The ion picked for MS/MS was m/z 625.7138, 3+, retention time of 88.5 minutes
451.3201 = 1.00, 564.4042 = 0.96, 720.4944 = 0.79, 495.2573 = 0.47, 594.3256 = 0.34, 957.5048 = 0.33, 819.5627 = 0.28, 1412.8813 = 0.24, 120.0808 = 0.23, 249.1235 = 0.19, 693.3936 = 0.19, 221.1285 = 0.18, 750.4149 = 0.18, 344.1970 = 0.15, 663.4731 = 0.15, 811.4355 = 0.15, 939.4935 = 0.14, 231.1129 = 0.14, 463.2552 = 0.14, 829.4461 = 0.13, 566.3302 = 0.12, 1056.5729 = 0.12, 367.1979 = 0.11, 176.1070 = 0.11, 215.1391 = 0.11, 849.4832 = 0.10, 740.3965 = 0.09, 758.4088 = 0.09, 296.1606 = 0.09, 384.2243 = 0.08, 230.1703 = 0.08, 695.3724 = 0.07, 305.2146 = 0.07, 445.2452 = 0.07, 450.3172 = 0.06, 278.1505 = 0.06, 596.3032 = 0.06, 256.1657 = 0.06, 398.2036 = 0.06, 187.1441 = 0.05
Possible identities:
1. FTITPPTAQVVGVLK[TMTpro] (prob. 99%)
Chemical formula: C82[13C]7H148N18[15N]2O23; Monoisotopic mass: 1874.1202 Da; Precursor error: -0.3 ppm; Order not shown by the fragments: F1-T2, I3-T4, P5-T7
Fragment annotation: {"y(1)": 451.3201, "y(2)": 564.4042, "y(3)": 663.4731, "y(4)": 720.4944, "y(5)": 819.5627, "y(11)": 1412.8813, "b(2)": 249.1235, "b(4)": 463.2552, "b(7)": 758.4088, "b(8)": 829.4461, "b(9)": 957.5048, "b(10)": 1056.5729, "b(2)-18": 231.1129, "b(3)-18": 344.1970, "b(4)-18": 445.2452, "b(7)-18": 740.3965, "b(8)-18": 811.4355, "b(9)-18": 939.4935, "a(2)": 221.1285, "TI-28 internal": 187.1441, "TI internal": 215.1391, "VVG internal": 256.1657, "TPP-18 internal": 278.1505, "TPP internal": 296.1606, "PPTA internal": 367.1979, "QVVG internal": 384.2243, "PTAQ internal": 398.2036, "PPTAQ internal": 495.2573, "PPTAQV internal": 594.3256, "immonium F": 120.0808, "intact tag": 305.2146}

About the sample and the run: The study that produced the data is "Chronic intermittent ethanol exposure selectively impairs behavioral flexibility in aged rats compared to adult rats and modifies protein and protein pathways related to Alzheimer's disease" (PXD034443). Taxonomy: Rattus norvegicus. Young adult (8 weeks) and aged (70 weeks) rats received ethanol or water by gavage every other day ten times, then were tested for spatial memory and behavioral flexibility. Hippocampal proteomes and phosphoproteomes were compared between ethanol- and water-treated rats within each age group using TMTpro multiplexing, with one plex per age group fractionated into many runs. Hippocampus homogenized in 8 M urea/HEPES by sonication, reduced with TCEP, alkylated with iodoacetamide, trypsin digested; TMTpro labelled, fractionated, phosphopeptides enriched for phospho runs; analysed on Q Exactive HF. Sample details: material: hippocampus; time: young adult (8 weeks old at start); tmt mix: ethanol gavage and water gavage rats; fraction: 12. Protein cleavage by trypsin. Instrument | Q Exactive HF.